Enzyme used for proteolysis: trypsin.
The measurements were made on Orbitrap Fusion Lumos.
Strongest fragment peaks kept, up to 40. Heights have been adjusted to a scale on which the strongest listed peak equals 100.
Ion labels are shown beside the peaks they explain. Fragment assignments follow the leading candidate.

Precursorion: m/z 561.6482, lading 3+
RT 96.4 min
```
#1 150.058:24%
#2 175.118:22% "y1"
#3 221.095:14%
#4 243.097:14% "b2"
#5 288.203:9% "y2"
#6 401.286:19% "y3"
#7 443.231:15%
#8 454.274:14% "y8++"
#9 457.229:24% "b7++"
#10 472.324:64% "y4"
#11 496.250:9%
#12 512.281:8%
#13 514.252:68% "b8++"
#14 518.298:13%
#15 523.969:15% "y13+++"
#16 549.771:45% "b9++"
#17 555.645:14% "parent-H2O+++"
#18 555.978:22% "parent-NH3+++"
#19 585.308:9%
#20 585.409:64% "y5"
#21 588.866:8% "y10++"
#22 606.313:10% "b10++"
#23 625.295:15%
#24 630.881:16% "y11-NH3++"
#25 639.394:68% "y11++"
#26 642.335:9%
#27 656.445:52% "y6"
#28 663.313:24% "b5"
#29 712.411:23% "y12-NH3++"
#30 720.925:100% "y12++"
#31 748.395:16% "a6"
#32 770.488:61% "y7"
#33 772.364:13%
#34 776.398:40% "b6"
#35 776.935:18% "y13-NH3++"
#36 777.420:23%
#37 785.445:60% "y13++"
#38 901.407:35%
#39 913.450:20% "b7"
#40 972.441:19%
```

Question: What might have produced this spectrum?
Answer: {"[+42.0106]-AEYTRLHNALALIR": "99%"}